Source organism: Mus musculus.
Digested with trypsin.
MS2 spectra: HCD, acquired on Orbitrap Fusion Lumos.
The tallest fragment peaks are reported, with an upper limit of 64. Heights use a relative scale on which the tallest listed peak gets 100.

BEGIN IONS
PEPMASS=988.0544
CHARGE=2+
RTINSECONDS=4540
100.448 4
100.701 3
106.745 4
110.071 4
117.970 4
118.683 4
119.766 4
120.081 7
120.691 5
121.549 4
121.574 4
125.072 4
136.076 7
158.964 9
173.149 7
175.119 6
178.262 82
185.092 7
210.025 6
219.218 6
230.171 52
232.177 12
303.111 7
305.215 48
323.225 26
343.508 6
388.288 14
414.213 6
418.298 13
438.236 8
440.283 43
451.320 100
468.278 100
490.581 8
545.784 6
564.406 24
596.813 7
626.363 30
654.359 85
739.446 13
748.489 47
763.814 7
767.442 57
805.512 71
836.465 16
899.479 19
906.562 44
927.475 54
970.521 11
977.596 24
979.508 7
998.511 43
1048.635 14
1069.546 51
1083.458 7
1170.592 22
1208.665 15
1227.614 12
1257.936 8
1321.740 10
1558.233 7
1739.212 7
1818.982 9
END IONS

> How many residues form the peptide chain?
Residue count: 12.

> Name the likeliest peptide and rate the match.
  [+304.2071]-YWLC[+57.0215]AATGPSIK[+304.2071] [firm]

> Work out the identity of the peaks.
451.32 -> y1; 468.28 -> b1; 654.36 -> b2; 805.51 -> y5; 767.44 -> b3; 927.48 -> b4; 1069.55 -> b6; 305.22 -> whole tag; 748.49 -> y4; 906.56 -> y6; 998.51 -> b5; 440.28 -> a1; 626.36 -> a2; 564.41 -> y2; 977.60 -> y7; 1170.59 -> b7; 899.48 -> a4; 1208.67 -> y9; 1048.64 -> y8; 739.45 -> a3; 1227.61 -> b8; 970.52 -> a5; 1321.74 -> y10; 136.08 -> Y immonium; 303.11 -> C[+57.0215]AA internal; 185.09 -> PS internal

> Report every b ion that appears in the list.
b1, b2, b3, b4, b5, b6, b7 and b8.

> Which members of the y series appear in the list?
y1, y2, y4, y5, y6, y7, y8, y9 and y10.

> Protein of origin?
Small ribosomal subunit protein RACK1 (Rack1, P68040), residues 246 to 257.